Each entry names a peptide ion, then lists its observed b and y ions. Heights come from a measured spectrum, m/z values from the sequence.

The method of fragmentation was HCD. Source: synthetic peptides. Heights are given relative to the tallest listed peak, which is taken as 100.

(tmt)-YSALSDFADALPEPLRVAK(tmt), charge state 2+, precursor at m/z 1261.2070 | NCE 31
* 1655.968=27 y13
* 1609.795=16 b13
* 1508.900=9 y12
* 1437.863=6 y11
* 1383.699=38 b11
* 1322.836=94 y10
* 1270.615=29 b10
* 1199.578=100 b9
* 1138.715=66 y8
* 1084.551=10 b8
* 1073.573=16 b18++
* 1065.094=12 y18++
* 1013.514=15 b7
* 912.619=34 y6
* 866.446=65 b6
* 828.488=50 y13++
* 751.419=12 b5
* 664.387=22 b4
* 661.922=35 y10++
* 551.303=19 b3
* 480.266=8 b2
* 447.313=7 y2
* 393.234=16 b1
* 376.276=21 y1

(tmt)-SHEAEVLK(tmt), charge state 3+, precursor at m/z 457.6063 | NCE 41
* 788.508=3 y5
* 783.383=16 b5
* 717.471=8 y4
* 654.341=18 b4
* 588.428=20 y3
* 583.304=32 b3
* 489.360=80 y2
* 454.261=100 b2
* 392.195=21 b5++
* 376.276=91 y1
* 327.674=49 b4++
* 317.202=32 b1
* 292.156=95 b3++
* 227.634=57 b2++

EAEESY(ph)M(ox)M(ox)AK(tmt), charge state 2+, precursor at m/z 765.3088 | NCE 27
* 1071.445=47 y6
* 984.413=31 y5
* 741.384=57 y4
* 665.269=14 y8++
* 600.748=22 y7++
* 594.348=55 y3
* 536.226=61 y6++
* 492.710=18 y5++
* 459.172=12 b4
* 447.313=78 y2
* 376.276=100 y1
* 330.130=18 b3
* 201.087=23 b2

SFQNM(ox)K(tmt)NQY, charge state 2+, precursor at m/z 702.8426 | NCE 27
* 1170.578=22 y7
* 1095.545=34 b7
* 1042.519=100 y6
* 981.503=45 b6
* 928.476=36 y5
* 781.441=71 y4
* 624.245=21 b5
* 612.306=65 b8++
* 585.792=39 y7++
* 548.276=14 b7++
* 477.209=16 b4
* 363.166=28 b3
* 310.140=19 y2
* 235.108=35 b2

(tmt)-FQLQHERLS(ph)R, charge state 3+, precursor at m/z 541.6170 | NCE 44
* 746.440=28 b4
* 618.381=36 b3
* 584.825=5 b7++
* 506.774=5 b6++
* 505.297=100 b2
* 442.253=9 b5++
* 377.239=33 b1
* 175.119=34 y1

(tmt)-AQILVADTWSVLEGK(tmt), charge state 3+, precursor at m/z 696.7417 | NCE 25
* 1413.794=1 b11
* 1314.725=3 b10
* 1227.693=3 b9
* 1047.604=4 y7
* 1041.614=25 b8
* 940.567=13 b7
* 861.524=18 y6
* 825.540=11 b6
* 774.492=15 y5
* 754.502=21 b5
* 675.424=65 y4
* 655.434=11 b4
* 562.340=77 y3
* 542.350=3 b3
* 524.305=2 y7++
* 433.297=100 y2
* 376.276=17 y1
* 338.216=4 y4++

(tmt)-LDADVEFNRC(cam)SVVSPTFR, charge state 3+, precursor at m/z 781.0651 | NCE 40
* 1084.038=6 b17++
* 1052.519=20 y9
* 1019.525=9 b7
* 911.454=8 b14++
* 892.489=17 y8
* 872.456=26 b6
* 867.938=9 b13++
* 849.425=22 y14++
* 818.404=17 b12++
* 805.457=10 y7
* 768.869=11 b11++
* 743.414=17 b5
* 735.370=13 y12++
* 706.388=29 y6
* 645.338=22 b9++
* 644.345=67 b4
* 607.320=20 y5
* 529.318=10 b3
* 520.288=16 y4
* 458.281=31 b2
* 343.254=40 b1
* 322.187=7 y2
* 175.119=100 y1

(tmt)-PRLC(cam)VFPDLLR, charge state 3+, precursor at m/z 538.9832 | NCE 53
* 1214.655=2 b8
* 1019.534=1 y8
* 1002.576=1 b6
* 859.504=1 y7
* 855.507=4 b5
* 760.435=3 y6
* 756.439=6 b4
* 613.367=15 y5
* 607.831=4 b8++
* 596.408=5 b3
* 516.314=11 y4
* 501.791=8 b6++
* 483.324=5 b2
* 428.257=10 b5++
* 401.287=50 y3
* 378.723=24 b4++
* 298.708=5 b3++
* 288.203=9 y2
* 242.166=21 b2++
* 175.119=100 y1

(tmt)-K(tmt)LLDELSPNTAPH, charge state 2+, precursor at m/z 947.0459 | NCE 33
* 1640.962=9 b11
* 1569.925=5 b10
* 1468.878=4 b9
* 1257.782=25 b7
* 1170.750=14 b6
* 1057.666=11 b5
* 965.469=2 y9
* 928.623=27 b4
* 869.511=2 b12++
* 820.985=16 b11++
* 813.596=6 b3
* 785.466=17 b10++
* 734.942=14 b9++
* 723.342=3 y7
* 700.512=6 b2
* 677.921=2 b8++
* 636.310=11 y6
* 629.395=21 b7++
* 587.428=11 b1
* 585.879=8 b6++
* 539.257=1 y5
* 425.214=4 y4
* 324.167=8 y3
* 253.130=100 y2
* 156.077=39 y1

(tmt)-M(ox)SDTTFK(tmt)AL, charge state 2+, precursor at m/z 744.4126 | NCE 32
* 1111.620=51 y8
* 1024.588=35 y7
* 928.428=7 b6
* 909.561=100 y6
* 808.513=30 y5
* 781.360=11 b5
* 707.465=47 y4
* 680.312=9 b4
* 678.865=71 b8++
* 643.347=74 b7++
* 579.265=56 b3
* 560.397=41 y3
* 464.238=8 b2
* 377.206=44 b1

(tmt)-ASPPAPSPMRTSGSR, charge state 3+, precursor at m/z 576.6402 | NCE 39
* 837.467=14 b7
* 777.401=41 b14++
* 733.885=9 b13++
* 714.357=45 y14++
* 670.841=86 y13++
* 653.382=82 b5
* 622.314=23 y12++
* 611.334=9 b10++
* 573.788=5 y11++
* 538.269=23 y10++
* 507.252=18 y5
* 485.292=14 b3
* 446.227=14 y8++
* 406.204=9 y4
* 388.239=100 b2
* 301.207=36 b1
* 175.119=55 y1

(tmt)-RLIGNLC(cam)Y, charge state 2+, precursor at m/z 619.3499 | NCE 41
* 896.588=11 b6
* 783.504=100 b5
* 669.461=14 b4
* 612.439=4 b3
* 528.813=6 b7++
* 499.355=7 b2
* 448.798=8 b6++
* 392.256=76 b5++
* 386.271=26 b1
* 342.112=28 y2
* 335.234=4 b4++
* 182.081=32 y1

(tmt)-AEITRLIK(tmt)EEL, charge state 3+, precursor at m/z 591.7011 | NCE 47
* 1026.651=4 b7
* 973.613=9 y6
* 860.529=16 y5
* 800.483=8 b5
* 747.445=31 y4
* 672.427=6 y9++
* 644.382=16 b4
* 615.885=8 y8++
* 565.361=2 y7++
* 543.334=53 b3
* 513.829=3 b7++
* 487.310=10 y6++
* 457.287=5 b6++
* 430.250=100 b2
* 400.745=17 b5++
* 301.207=26 b1
* 132.102=8 y1